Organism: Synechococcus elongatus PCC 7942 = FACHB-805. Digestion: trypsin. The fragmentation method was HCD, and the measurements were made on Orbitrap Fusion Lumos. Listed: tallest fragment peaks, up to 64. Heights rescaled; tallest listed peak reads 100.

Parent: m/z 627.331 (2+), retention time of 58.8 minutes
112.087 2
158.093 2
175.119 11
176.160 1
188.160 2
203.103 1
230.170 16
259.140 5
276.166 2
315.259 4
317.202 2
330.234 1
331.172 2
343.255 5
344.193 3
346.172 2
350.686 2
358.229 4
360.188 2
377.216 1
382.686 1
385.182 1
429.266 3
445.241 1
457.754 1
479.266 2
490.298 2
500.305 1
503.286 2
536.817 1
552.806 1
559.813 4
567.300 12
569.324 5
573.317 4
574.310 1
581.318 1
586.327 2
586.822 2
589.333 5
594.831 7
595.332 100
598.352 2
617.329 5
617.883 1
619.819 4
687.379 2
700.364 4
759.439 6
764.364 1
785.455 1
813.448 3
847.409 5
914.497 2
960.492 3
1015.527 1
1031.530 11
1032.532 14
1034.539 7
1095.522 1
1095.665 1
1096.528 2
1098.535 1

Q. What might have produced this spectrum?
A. (tmt)-LC(cam)NM(ox)ITTR - 0.99

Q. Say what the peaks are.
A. 112.087 = immonium R-NH3, 158.093 = y1-NH3, 175.119 = y1, 230.170 = intact tag, 259.140 = y2-NH3, 276.166 = y2, 315.259 = a1, 343.255 = b1, 360.188 = y3-NH3, 377.216 = y3, 490.298 = y4, 503.286 = b2, 589.333 = a3, 595.332 = precursor-CH4SO++, 617.329 = b3, 687.379 = y6-CH4SO, 700.364 = b4-CH4SO, 764.364 = b4, 813.448 = b5-CH4SO, 847.409 = y7-CH4SO, 914.497 = b6-CH4SO, 960.492 = b6-H2O